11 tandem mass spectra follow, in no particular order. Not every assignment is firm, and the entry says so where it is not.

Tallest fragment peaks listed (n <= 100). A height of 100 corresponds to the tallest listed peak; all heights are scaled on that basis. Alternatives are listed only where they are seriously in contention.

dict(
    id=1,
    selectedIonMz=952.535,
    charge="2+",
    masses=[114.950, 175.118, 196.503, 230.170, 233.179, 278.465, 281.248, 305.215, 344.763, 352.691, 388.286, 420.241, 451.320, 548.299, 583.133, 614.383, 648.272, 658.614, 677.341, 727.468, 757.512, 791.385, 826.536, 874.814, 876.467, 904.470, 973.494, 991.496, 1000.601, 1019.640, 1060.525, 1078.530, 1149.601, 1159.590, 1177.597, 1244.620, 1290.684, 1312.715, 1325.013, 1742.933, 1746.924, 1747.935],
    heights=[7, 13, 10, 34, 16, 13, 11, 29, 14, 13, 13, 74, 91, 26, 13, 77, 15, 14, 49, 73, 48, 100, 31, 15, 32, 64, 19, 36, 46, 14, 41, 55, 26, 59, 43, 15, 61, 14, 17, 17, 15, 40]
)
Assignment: [TMTpro]-N[Deamidated]QENISSVLYK[TMTpro] (confidence 50%); else [TMTpro]-N[Deamidated]QENLSSVLYK[TMTpro] (confidence 50%)
Leucine and isoleucine cannot be told apart here.
Ion assignments, taking the likeliest candidate:
y1: 451.320
y2: 614.383
y3: 727.468
y4: 826.536
y6: 1000.601
b1: 420.241
b2: 548.299
b3: 677.341
b4: 791.385
b5: 904.470
b6: 991.496
b7: 1078.530
b8: 1177.597
b9: 1290.684
b6-18: 973.494
b7-18: 1060.525
b8-18: 1159.590
a8: 1149.601
intact tag: 305.215

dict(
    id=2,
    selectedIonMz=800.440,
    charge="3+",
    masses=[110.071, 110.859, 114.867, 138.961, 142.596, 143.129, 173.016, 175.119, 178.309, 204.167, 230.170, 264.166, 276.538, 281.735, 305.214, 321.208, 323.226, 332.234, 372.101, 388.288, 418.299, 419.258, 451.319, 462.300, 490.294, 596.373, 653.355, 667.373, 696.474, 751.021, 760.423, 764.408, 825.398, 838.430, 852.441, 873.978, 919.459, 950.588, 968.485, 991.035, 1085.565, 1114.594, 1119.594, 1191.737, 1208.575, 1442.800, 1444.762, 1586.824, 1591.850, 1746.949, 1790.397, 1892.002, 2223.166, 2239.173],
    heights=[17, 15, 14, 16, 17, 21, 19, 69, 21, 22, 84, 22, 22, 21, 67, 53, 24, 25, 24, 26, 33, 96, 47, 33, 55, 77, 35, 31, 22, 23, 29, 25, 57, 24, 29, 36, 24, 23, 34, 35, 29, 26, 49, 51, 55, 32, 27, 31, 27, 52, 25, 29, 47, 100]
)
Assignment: [TMTpro]-NAYEESLD[Dehydrated]QLETLK[TMTpro]R (confidence 10%); else [TMTpro]-NAYEES[Dehydrated]LDQLETLK[TMTpro]R (confidence 10%); else [TMTpro]-NAYE[Dehydrated]ESLDQLETLK[TMTpro]R (confidence 10%); else [TMTpro]-NAYEE[Dehydrated]SLDQLETLK[TMTpro]R (confidence 10%); else something else (confidence 60%)
The site of the modification is ambiguous.
Ion assignments, taking the likeliest candidate:
y1: 175.119
y5: 950.588
y7: 1191.737
y7(2+): 596.373
y12: 1746.949
y12(2+): 873.978
y14(2+): 991.035
b1: 419.258
b2: 490.294
b3: 653.355
b8: 1208.575
y13-18: 1892.002
a2: 462.300
intact tag: 305.214

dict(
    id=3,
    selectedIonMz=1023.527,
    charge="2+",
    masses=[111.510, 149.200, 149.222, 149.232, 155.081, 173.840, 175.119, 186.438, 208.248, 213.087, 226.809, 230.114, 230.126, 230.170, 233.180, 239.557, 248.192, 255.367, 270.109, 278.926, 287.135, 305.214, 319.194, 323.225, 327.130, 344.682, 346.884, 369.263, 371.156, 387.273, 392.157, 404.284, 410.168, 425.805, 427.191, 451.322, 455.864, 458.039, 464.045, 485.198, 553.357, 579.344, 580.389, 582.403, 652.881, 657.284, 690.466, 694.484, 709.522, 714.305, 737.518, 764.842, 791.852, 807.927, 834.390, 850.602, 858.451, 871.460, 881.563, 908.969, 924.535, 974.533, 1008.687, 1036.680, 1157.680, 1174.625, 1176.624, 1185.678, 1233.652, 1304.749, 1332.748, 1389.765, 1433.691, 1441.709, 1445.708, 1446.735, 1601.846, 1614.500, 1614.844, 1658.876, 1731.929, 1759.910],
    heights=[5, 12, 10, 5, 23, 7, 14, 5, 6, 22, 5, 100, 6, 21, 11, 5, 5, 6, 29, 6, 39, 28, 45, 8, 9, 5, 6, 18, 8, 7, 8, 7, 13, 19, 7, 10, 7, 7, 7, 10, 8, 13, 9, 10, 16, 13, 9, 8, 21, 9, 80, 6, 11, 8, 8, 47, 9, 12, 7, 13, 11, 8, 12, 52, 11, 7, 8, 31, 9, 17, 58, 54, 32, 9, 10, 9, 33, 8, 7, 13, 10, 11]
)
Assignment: [+304.2071]-K[+304.2071]IWC[+45.9877]FGPDGTGPN (confidence 90%)
Ion assignments:
y2: 230.114
y3: 287.135
y7: 657.284
y8: 714.305
b1: 737.518
b2: 850.602
b3: 1036.680
b4: 1185.678
b5: 1332.748
b6: 1389.765
b8: 1601.846
b9: 1658.876
b10: 1759.910
b11(2+): 908.969
y2-17: 213.087
y3-17: 270.109
y4-17: 371.156
y5-18: 427.191
b10-18(2+): 871.460
a1: 709.522
a3: 1008.687
a4: 1157.680
a5: 1304.749
a10: 1731.929
int(GP): 155.081
int(GPDG): 327.130
intact tag: 305.214

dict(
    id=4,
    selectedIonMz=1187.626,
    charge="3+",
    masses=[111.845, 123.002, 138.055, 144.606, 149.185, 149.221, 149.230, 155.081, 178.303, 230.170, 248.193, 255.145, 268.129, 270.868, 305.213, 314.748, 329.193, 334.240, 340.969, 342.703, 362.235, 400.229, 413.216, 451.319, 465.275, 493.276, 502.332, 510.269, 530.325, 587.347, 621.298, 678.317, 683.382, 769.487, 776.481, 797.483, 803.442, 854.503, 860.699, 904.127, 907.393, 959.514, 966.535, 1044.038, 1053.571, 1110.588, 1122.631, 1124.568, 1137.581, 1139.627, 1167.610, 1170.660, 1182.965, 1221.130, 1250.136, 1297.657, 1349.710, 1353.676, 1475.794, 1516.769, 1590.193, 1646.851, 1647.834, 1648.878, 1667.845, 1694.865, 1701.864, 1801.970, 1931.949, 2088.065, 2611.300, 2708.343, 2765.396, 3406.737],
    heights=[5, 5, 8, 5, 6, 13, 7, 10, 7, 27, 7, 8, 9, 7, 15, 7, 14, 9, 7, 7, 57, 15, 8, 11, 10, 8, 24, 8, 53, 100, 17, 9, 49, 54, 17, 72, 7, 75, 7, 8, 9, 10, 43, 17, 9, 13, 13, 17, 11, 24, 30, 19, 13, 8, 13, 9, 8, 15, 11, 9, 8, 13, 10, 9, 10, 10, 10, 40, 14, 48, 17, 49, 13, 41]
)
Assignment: [TMTpro]-GPAGPIGP[Oxidation]P[Oxidation]GPAGQP[Oxidation]GDK[TMTpro]GEGGSP[Oxidation]GLP[Oxidation]GIAGPR (confidence 55%); else [TMTpro]-GPAGPIGPP[Oxidation]GP[Oxidation]AGQP[Oxidation]GDK[TMTpro]GEGGSP[Oxidation]GLP[Oxidation]GIAGPR (confidence 10%); else something else (confidence 35%)
The site of the modification is ambiguous.
Ion assignments, taking the likeliest candidate:
y3: 329.193
y4: 400.229
y7: 683.382
y10: 966.535
y11: 1053.571
y12: 1110.588
y13: 1167.610
y15: 1353.676
y25(2+): 1297.657
b1: 362.235
b3: 530.325
b4: 587.347
b6: 797.483
b7: 854.503
b25: 2765.396
y2-17: 255.145
a1: 334.240
a3: 502.332
a6: 769.487
int(GP): 155.081
int(P[Oxidation]GP): 268.129
int(PAGPIG): 493.276
intact tag: 305.213

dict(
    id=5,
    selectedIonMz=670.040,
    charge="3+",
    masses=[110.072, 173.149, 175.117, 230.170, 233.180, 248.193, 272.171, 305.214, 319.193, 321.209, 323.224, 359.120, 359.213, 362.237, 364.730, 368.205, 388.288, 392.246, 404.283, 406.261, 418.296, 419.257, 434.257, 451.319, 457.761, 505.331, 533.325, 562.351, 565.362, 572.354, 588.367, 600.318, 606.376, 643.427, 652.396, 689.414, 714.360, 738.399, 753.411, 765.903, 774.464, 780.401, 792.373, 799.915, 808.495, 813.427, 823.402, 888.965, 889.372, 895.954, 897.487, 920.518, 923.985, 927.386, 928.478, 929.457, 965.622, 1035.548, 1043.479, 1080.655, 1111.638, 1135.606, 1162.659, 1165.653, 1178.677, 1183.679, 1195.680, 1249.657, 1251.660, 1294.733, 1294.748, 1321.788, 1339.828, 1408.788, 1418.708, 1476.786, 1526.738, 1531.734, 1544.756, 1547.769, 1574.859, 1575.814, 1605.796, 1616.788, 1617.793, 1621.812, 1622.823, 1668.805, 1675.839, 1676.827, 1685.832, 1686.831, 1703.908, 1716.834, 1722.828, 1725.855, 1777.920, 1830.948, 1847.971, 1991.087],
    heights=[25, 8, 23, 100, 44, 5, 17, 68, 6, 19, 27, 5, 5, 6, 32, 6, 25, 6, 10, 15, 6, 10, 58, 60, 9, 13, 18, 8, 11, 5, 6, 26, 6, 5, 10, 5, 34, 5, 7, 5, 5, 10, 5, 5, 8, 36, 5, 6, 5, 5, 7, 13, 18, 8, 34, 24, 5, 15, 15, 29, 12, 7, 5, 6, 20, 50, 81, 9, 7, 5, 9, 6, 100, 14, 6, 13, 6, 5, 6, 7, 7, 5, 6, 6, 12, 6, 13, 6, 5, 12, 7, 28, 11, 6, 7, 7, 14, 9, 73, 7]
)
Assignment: [+304.2071]-EVK[+304.2071]N[+0.9840]DVNC[+45.9877]K[+304.2071] (confidence 90%)
Ion assignments:
y1: 451.319
y2: 600.318
y3: 714.360
y4: 813.427
y6: 1043.479
y7(2+): 738.399
y8: 1574.859
b1: 434.257
b2: 533.325
b3: 965.622
b4: 1080.655
b5: 1195.680
b6: 1294.748
b7: 1408.788
a1: 406.261
a2: 505.331
intact tag: 305.214

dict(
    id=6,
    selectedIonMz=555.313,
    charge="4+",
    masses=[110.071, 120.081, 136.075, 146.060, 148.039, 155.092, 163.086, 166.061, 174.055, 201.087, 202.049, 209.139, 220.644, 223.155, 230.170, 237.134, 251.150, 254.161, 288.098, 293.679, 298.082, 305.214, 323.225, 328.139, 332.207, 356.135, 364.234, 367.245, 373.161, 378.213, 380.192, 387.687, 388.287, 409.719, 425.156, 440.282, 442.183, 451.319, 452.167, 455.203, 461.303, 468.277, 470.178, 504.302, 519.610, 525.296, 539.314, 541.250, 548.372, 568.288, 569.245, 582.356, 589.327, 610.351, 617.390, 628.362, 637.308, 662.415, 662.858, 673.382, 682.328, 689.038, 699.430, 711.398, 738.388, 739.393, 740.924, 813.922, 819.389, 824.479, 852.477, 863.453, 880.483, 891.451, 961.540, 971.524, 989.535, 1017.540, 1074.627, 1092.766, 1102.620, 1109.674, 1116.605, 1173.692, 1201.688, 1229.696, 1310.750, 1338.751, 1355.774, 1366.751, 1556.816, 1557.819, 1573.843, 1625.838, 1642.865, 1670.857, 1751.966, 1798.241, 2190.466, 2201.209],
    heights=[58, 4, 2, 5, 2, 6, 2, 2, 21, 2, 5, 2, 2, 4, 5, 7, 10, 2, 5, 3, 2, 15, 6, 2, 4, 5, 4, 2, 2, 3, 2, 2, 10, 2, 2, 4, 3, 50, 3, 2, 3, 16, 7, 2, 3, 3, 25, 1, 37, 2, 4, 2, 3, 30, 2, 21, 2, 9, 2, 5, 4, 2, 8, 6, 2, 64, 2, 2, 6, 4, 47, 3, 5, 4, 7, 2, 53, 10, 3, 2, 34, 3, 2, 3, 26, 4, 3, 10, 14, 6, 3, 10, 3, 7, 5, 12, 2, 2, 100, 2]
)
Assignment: [TMTpro]-YAAELHLVHW[Dioxidation]NPK[TMTpro] (confidence 90%)
Ion assignments:
y1: 451.319
y2: 548.372
y3: 662.415
y4: 880.483
y5: 1017.540
y6: 1116.605
y7: 1229.696
y8: 1366.751
b1: 468.277
b2: 539.314
b3: 610.351
b4: 739.393
b5: 852.477
b6: 989.535
b7: 1102.620
b8: 1201.688
b9: 1338.751
b10: 1556.816
b10(3+): 519.610
b11: 1670.857
y4-17: 863.453
b6-18: 971.524
a1: 440.282
a3: 582.356
a4: 711.398
a5: 824.479
a6: 961.540
a7: 1074.627
a8: 1173.692
a9: 1310.750
a11: 1642.865
int(AE): 201.087
int(VH-28): 209.139
int(LH-28): 223.155
int(VH): 237.134
int(LH): 251.150
int(HW[Dioxidation]-28): 328.139
int(HW[Dioxidation]): 356.135
int(LHL): 364.234
int(ELH): 380.192
int(VHW[Dioxidation]): 455.203
int(HW[Dioxidation]N): 470.178
int(LVHW[Dioxidation]): 568.288
int(VHW[Dioxidation]N): 569.245
immonium H: 110.071
immonium Y: 136.075
intact tag: 305.214

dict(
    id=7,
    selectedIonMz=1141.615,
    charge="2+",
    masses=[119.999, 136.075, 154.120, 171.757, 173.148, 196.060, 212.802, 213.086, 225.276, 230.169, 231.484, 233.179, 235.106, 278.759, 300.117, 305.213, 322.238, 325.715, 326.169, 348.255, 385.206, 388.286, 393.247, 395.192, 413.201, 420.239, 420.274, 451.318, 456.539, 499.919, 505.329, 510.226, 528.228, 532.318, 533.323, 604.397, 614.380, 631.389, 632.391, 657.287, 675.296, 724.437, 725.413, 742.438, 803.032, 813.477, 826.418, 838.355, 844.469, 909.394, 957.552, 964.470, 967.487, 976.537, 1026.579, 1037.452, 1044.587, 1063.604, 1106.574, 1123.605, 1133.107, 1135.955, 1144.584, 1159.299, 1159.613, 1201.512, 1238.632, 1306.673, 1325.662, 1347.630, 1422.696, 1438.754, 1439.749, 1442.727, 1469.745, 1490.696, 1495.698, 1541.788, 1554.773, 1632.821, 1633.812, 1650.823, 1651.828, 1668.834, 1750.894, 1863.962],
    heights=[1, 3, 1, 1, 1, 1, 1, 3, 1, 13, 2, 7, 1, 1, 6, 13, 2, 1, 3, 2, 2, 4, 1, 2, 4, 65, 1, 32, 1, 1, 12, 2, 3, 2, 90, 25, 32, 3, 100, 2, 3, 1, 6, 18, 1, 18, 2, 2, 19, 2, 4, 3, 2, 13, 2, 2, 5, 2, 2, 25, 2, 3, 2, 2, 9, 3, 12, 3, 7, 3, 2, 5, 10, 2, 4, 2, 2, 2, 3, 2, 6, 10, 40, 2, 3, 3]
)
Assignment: [TMTpro]-DLVPDLSN[Deamidated]FYAQYK[TMTpro] (confidence 99%)
Ion assignments:
y1: 451.318
y2: 614.380
y3: 742.438
y4: 813.477
y5: 976.537
y6: 1123.605
y7: 1238.632
y8: 1325.662
y9: 1438.754
y11: 1650.823
b1: 420.239
b2: 533.323
b3: 632.391
b5: 844.469
b6: 957.552
b7: 1044.587
b8: 1159.613
b9: 1306.673
b10: 1469.745
b12: 1668.834
y3-17: 725.413
y6-17: 1106.574
y11-18: 1632.821
y11-17: 1633.812
b7-18: 1026.579
a2: 505.329
a3: 604.397
int(PD): 213.086
int(YA): 235.106
int(PDL): 326.169
int(PDLS): 413.201
int(PDLSN[Deamidated]): 528.228
int(PDLSN[Deamidated]F): 675.296
immonium Y: 136.075
intact tag: 305.213

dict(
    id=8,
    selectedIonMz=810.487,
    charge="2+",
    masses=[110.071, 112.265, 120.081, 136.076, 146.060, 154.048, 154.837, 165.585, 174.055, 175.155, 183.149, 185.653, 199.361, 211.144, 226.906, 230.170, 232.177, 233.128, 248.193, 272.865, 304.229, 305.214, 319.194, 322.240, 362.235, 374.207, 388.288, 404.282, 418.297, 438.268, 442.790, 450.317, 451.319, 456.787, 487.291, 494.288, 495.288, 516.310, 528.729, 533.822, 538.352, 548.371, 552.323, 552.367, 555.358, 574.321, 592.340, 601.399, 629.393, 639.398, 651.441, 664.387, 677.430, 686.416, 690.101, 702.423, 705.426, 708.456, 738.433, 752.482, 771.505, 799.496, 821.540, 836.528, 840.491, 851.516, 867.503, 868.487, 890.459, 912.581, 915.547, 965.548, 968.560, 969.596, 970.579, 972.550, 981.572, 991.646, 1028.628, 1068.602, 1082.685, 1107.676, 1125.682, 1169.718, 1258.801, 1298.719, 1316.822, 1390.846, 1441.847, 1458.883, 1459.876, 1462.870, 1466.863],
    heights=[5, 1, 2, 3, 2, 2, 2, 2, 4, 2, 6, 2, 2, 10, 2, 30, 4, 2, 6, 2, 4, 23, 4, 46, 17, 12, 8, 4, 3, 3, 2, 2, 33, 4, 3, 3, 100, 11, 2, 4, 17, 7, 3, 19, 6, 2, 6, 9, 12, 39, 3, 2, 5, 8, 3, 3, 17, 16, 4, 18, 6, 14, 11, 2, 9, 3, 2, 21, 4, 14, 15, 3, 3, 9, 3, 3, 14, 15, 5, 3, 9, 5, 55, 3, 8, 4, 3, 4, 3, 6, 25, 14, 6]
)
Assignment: [TMTpro]-W[Trp->Kynurenin]PLYLSTK[TMTpro] (confidence 90%)
Ion assignments:
y1: 451.319
y2: 552.367
y3: 639.398
y4: 752.482
y5: 915.547
y6: 1028.628
y7: 1125.682
b1: 495.288
b2: 592.340
b3: 705.426
b4: 868.487
b5: 981.572
b6: 1068.602
y7-18: 1107.676
a3: 677.430
a4: 840.491
int(PL-28): 183.149
int(PL): 211.144
int(PLY): 374.207
int(PLYL): 487.291
int(PLYLS): 574.321
immonium Y: 136.076
intact tag: 305.214

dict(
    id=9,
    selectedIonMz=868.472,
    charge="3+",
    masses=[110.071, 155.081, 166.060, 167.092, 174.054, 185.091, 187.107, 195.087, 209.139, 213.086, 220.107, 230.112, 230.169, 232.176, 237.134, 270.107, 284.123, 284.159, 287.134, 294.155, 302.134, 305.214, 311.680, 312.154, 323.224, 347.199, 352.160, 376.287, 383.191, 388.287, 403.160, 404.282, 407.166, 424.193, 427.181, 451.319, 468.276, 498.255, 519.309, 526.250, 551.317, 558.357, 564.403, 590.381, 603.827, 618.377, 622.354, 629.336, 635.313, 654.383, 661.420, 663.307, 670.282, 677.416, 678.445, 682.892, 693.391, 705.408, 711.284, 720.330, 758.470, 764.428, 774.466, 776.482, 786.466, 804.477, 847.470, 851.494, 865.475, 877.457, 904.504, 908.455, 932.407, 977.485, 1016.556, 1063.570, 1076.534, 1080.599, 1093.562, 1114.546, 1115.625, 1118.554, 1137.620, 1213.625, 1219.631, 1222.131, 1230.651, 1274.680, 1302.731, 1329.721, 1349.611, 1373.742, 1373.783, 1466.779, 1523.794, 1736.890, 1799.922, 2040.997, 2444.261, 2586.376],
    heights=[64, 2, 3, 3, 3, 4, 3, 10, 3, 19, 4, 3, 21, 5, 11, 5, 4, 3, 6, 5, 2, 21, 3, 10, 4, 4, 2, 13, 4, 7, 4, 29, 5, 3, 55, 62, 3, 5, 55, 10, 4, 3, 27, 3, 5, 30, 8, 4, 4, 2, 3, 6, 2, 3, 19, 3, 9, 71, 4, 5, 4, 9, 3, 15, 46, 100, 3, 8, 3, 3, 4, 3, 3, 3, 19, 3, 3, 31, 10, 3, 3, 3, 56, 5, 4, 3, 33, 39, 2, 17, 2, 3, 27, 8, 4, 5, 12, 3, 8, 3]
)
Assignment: [TMTpro]-VDVSVPDVDVHGPDW[Trp->Kynurenin]NLK[TMTpro] (confidence 90%)
Ion assignments:
y1: 451.319
y2: 564.403
y3: 678.445
y6: 1080.599
y7: 1137.620
y8: 1274.680
y9: 1373.742
y13: 1799.922
b1: 404.282
b2: 519.309
b3: 618.377
b4: 705.408
b5: 804.477
b7: 1016.556
b8: 1115.625
b9: 1230.651
b10: 1329.721
b11: 1466.779
b12: 1523.794
y3-17: 661.420
y4-17: 851.494
y6-17: 1063.570
y8-17(2+): 629.336
b5-18: 786.466
a1: 376.287
a3: 590.381
a4: 677.416
a5: 776.482
int(GP): 155.081
int(HG-28): 167.092
int(PD-28): 185.091
int(VS): 187.107
int(HG): 195.087
int(VH-28): 209.139
int(PD): 213.086
int(VH): 237.134
int(GPD): 270.107
int(DVS-18): 284.123
int(SVP): 284.159
int(VHG): 294.155
int(DVS): 302.134
int(VPD): 312.154
int(DVH): 352.160
int(PDW[Trp->Kynurenin]): 403.160
int(HGPD): 407.166
int(PDVD): 427.181
int(PDVDV): 526.250
int(PDVDVH): 663.307
immonium H: 110.071
intact tag: 305.214

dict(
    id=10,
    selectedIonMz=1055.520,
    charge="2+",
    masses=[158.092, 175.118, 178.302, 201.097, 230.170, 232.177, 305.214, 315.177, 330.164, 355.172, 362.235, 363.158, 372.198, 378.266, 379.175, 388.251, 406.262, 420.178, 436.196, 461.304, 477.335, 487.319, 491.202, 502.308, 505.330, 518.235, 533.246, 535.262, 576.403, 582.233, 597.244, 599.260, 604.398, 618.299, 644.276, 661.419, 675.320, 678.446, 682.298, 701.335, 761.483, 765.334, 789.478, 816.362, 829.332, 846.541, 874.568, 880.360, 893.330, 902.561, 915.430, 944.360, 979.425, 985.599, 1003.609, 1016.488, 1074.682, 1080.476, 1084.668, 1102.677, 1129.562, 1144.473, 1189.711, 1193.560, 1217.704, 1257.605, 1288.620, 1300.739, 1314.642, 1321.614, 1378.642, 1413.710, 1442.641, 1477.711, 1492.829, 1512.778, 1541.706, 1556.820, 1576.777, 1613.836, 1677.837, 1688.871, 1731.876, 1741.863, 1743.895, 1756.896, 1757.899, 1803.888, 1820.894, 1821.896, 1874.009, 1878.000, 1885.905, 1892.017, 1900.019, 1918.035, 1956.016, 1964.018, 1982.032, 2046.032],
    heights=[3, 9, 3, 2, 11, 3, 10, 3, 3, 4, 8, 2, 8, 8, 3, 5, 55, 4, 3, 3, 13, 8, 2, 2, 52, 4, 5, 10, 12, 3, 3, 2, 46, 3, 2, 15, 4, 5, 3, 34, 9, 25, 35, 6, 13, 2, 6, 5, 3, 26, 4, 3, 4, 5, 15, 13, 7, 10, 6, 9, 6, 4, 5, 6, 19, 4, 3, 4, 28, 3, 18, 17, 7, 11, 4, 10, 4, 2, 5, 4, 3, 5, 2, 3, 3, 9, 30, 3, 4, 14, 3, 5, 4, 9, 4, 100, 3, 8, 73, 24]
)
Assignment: [TMTpro]-TVVGQITVDMM[Dioxidation]YGGM[Oxidation]R (confidence 50%); else [TMTpro]-TVVGQITVDM[Dioxidation]MYGGM[Oxidation]R (confidence 40%)
The site of the modification is ambiguous.
Ion assignments, taking the likeliest candidate:
y1: 175.118
y3: 379.175
y4: 436.196
y5: 599.260
y7: 893.330
b1: 406.262
b2: 505.330
b3: 604.398
b4: 661.419
b5: 789.478
b6: 902.561
b7: 1003.609
b8: 1102.677
b9: 1217.704
y1-17: 158.092
y3-64: 315.177
y4-64: 372.198
y5-64: 535.262
y5-17: 582.233
y7-64: 829.332
y8-64: 944.360
y10-64: 1144.473
y13-64: 1442.641
y14-64: 1541.706
b2-18: 487.319
b7-18: 985.599
b8-18: 1084.668
a1: 378.266
a2: 477.335
a3: 576.403
a5: 761.483
a6: 874.568
a8: 1074.682
a9: 1189.711
intact tag: 305.214

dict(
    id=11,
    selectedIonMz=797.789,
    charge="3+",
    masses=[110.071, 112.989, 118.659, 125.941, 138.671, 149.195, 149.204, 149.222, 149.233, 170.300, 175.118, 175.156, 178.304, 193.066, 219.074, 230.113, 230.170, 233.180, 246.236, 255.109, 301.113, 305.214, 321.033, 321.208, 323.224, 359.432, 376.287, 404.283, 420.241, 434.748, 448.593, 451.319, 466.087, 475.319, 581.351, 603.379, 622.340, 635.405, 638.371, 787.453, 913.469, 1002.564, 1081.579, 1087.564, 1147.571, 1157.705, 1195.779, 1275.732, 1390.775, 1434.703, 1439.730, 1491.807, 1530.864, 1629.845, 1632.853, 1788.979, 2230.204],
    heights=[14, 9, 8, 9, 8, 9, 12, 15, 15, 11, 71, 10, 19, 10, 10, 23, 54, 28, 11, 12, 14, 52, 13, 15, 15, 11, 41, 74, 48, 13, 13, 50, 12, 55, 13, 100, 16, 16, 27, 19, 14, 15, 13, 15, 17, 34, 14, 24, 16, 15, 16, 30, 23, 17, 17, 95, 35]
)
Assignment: [TMTpro]-VAQPSITDNK[TMTpro]D[Dehydrated]GTVTVR (confidence 45%); else [TMTpro]-VAQPSITDNK[TMTpro]DGTVT[Dehydrated]VR (confidence 20%); else [TMTpro]-VAQPSITDNK[TMTpro]DGT[Dehydrated]VTVR (confidence 20%); else something else (confidence 15%)
The site of the modification is ambiguous.
Ion assignments, taking the likeliest candidate:
y1: 175.118
y8(2+): 581.351
y9: 1275.732
y9(2+): 638.371
y11: 1491.807
y14: 1788.979
b1: 404.283
b2: 475.319
b3: 603.379
a1: 376.287
intact tag: 305.214

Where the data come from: Organism of origin: Mus musculus. Digest: trypsin. Run on Orbitrap Fusion Lumos.